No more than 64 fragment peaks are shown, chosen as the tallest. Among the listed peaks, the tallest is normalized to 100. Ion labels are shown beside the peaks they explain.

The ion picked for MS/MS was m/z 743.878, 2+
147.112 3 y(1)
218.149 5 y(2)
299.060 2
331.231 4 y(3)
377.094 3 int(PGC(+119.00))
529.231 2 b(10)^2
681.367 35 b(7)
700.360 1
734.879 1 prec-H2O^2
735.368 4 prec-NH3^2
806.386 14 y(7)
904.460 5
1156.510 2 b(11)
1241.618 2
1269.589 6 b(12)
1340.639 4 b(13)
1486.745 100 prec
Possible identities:
- RPGAALDPGC(+119.00)VLAK [tentative, 40%]
- none of these [tentative, 60%]
Precursor neutral mass: 1485.741 Da

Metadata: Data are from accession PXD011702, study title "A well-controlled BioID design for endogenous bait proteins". Sample origin: Homo sapiens. Sample conditions: strain: HCT116; material: cells; treatment: doxorubicin and biotin; dose: doxorubicin 1 µM; biotin 50 µM; time: 24 h; medium: McCoy's 5A with dialyzed FBS; extract: streptavidin enrichment of biotinylated proteins. The proteins were cleaved with trypsin. The instrument used was Q Exactive. Multiply charged fragments may be listed at their singly charged m/z, since the data were charge-deconvoluted.